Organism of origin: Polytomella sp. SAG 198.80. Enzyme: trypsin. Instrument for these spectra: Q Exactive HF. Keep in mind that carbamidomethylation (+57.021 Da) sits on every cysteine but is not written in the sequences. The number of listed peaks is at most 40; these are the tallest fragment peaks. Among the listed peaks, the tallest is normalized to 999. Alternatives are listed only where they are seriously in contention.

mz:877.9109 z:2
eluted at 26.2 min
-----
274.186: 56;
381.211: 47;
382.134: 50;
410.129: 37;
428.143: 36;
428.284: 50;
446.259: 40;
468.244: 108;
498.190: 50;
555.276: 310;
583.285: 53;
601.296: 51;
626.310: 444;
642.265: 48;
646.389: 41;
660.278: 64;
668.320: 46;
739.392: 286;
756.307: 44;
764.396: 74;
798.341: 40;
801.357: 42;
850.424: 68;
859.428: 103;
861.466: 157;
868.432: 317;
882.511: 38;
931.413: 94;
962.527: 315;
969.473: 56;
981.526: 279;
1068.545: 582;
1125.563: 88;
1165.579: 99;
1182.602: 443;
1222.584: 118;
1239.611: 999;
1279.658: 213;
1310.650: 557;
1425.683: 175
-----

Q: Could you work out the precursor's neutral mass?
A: Evaluating 2 × (m/z − 1.00728) gives 1753.807 Da.

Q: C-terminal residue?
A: Residue: lysine (K).

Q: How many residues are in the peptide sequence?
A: It has 18 residues.

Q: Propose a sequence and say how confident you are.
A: GANSDAGNSLEIASSSFK (confidence 0.99)

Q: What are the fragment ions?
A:
mz,ion
381.211,y_3
428.143,b_5-NH3
468.244,y_4
498.190,b_6-H2O
555.276,y_5
583.285,y_11-NH3++
626.310,y_6
739.392,y_7
850.424,y_8-H2O
868.432,y_8
981.526,y_9
1068.545,y_10
1165.579,y_11-NH3
1182.602,y_11
1222.584,y_12-NH3
1239.611,y_12
1310.650,y_13
1425.683,y_14

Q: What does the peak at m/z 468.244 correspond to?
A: The peak at m/z 468.244 is y_4: the last 4 residues (SSFK), charge 1+.

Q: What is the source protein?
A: DNA polymerase phi subunit (PPAR00522_LOCUS9923, A0A7S0UW32, Polytomella parva), residues 514 to 531.

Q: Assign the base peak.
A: Ion y_12 is the peak at m/z 1239.611: the last 12 residues (GNSLEIASSSFK), charge 1+.

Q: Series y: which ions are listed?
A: y3, y4, y5, y6, y7, y8, y9, y10, y11, y12, y13 and y14.